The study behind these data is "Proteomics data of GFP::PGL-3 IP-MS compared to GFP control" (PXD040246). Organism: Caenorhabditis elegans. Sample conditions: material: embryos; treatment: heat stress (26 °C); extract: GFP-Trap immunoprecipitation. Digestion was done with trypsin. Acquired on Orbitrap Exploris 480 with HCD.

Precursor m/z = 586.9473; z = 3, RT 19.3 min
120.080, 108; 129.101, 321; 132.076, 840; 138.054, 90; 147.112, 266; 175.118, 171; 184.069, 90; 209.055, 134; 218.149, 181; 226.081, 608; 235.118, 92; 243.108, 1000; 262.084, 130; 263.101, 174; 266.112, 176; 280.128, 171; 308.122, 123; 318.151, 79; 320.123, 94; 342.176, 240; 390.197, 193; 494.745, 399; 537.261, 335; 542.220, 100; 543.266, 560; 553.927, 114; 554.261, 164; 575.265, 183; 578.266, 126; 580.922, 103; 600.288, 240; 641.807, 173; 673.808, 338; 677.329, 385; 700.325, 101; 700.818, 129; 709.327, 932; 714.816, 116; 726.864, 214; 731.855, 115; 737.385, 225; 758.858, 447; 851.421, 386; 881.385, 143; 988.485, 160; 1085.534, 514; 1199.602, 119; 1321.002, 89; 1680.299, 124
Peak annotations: {"147.112": "y1", "218.149": "y2", "390.197": "y3", "537.261": "y4", "737.385": "y6", "851.421": "y7", "988.485": "y8", "494.745": "y8++", "1085.534": "y9", "543.266": "y9++", "600.288": "y10++", "673.808": "y11++", "709.327": "y12++", "758.858": "y13++", "243.108": "b2", "342.176": "b3", "129.101": "y1-H2O", "641.807": "y11-CH4SO++", "677.329": "y12-CH4SO++", "700.325": "y12-H2O++", "700.818": "y12-NH3++", "726.864": "y13-CH4SO++", "226.081": "b2-NH3", "235.118": "internal PH", "262.084": "internal M[+15.9949]N", "320.123": "internal FD[+57.0215]", "120.080": "imm F"}
Putative IDs:
- NQVAM[+15.9949]NPHNTVFD[+57.0215]AK - 0.90
PTMs: oxidation on M5 and carbamidomethylation on D13 | Formula: C74H115N23O25S | Calculated mass: 1757.8155 Da | Error: +2.6 ppm | Matched intensity: 71% | Backbone bonds with an ion: 12 of 14 | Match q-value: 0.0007 | Source protein: Heat shock protein hsp-1 (hsp-1, P09446) | Species: Caenorhabditis elegans